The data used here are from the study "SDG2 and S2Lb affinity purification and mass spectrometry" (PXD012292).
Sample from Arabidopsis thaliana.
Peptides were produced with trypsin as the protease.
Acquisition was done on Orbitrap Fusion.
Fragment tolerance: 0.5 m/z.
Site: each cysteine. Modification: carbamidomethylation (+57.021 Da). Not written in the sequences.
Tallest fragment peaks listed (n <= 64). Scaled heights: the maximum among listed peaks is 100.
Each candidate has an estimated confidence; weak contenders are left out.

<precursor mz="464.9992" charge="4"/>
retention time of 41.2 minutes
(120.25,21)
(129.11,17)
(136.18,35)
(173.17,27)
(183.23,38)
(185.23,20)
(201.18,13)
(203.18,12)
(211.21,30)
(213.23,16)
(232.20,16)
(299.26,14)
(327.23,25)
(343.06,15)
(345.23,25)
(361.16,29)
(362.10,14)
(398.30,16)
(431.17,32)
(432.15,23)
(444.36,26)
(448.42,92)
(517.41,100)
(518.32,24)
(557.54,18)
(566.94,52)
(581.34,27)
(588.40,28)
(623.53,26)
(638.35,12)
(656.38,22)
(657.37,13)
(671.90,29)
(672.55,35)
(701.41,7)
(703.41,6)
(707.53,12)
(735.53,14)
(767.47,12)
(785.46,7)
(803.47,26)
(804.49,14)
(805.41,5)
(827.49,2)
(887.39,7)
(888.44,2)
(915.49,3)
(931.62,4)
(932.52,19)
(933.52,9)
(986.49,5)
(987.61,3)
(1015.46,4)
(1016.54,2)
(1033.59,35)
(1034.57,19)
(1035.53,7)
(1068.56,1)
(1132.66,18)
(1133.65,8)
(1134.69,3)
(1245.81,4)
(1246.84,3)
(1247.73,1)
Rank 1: SGSIVAPLVTEEDFHKK
How sure: firm
Elemental formula: C83H133N21O27; Calculated monoisotopic mass: 1855.9680 Da; Precursor mass error: -0.2 ppm; Bond coverage: 9 of 16; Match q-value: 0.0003; Measured neutral mass: 1855.968 Da
Annotation:
* 120.25 = immonium F
* 129.11 = y(1)-H2O
* 232.20 = b(3)
* 327.23 = b(4)-H2O
* 345.23 = b(4)
* 444.36 = b(5)
* 448.42 = y(11) 3+
* 517.41 = y(8) 2+
* 566.94 = y(9) 2+
* 623.53 = y(10) 2+
* 656.38 = y(5)-H2O
* 671.90 = y(11) 2+
* 707.53 = y(12) 2+ or b(8)-H2O
* 785.46 = y(6)-H2O
* 803.47 = y(6)
* 804.49 = y(6) iso1
* 915.49 = y(7)-NH3
* 932.52 = y(7)
* 933.52 = y(7) iso1
* 1015.46 = y(8)-H2O
* 1016.54 = y(8)-H2O iso1
* 1033.59 = y(8)
* 1034.57 = y(8) iso1
* 1132.66 = y(9)
* 1133.65 = y(9) iso1
* 1245.81 = y(10)
* 1246.84 = y(10) iso1